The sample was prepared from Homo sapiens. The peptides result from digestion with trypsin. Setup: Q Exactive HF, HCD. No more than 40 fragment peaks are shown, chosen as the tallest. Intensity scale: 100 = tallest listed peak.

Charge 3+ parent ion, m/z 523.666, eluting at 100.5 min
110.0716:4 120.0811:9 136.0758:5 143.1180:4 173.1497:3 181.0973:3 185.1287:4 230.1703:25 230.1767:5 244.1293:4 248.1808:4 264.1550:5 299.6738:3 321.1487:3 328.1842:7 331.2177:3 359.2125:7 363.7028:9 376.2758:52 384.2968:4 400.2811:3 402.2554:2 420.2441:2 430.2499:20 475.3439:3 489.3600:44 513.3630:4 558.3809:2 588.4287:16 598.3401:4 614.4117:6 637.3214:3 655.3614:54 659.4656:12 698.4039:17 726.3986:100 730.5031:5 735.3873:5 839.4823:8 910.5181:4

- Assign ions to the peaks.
  y1+ +K[TMT6plex]	376.28
y2+ +L	489.36
y3+ +V	588.43
y4+ +A	659.47
y5+ +A	730.50
b1+ +[TMT6plex]-E	359.21
b2+ +A	430.25
b4+ +PA	598.34
b5+ +G	655.36
b6+ +A	726.40
b7+ +L	839.48
b8+ +A	910.52
a1+	331.22
a2+	402.26
a6+	698.40
internal AL	185.13
cleaved tag	230.17

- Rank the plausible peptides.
  [TMT6plex]-EAPAGALAAVLK[TMT6plex] (confidence 99%)

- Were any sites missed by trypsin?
  No site was missed.

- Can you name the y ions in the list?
  y1, y2, y3, y4 and y5.